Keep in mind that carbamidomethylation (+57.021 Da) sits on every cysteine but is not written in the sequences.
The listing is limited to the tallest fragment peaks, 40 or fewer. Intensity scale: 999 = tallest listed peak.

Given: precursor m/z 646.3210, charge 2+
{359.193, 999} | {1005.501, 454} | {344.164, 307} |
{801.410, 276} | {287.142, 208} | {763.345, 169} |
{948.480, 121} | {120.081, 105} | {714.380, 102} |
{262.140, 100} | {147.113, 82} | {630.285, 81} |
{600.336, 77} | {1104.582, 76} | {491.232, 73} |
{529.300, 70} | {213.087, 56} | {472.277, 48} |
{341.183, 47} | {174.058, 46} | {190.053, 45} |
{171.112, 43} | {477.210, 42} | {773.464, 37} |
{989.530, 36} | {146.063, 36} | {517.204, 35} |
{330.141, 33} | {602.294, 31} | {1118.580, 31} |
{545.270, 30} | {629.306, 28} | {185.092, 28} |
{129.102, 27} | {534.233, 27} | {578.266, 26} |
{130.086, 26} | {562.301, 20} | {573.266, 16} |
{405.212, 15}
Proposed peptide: (ac)-MLGFSNAGIPDK
P(correct): 99%
PTMs: acetylation on the N-terminus; Intensity explained: 88%; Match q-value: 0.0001; Measured neutral mass: 1290.627 Da; Order not shown by the fragments: none
Annotated peaks: 147.11 (y1), 262.14 (y2), 359.19 (y3), 472.28 (y4), 529.30 (y5), 600.34 (y6), 714.38 (y7), 801.41 (y8), 948.48 (y9), 1005.50 (y10), 1118.58 (y11), 174.06 (b1), 287.14 (b2), 344.16 (b3), 491.23 (b4), 578.27 (b5), 763.35 (b7), 129.10 (y1-H2O), 130.09 (y1-NH3), 341.18 (y3-H2O), 146.06 (a1), 171.11 (LG internal), 185.09 (PD-CO internal), 213.09 (PD internal), 330.14 (SNAG internal), 405.21 (LGFS internal), 120.08 (immonium F)

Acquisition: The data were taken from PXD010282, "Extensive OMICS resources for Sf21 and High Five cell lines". Organisms in this study: Spodoptera frugiperda and Trichoplusia ni. Proteolysis was carried out with trypsin. Note that fragments of known charge are reported as if singly charged.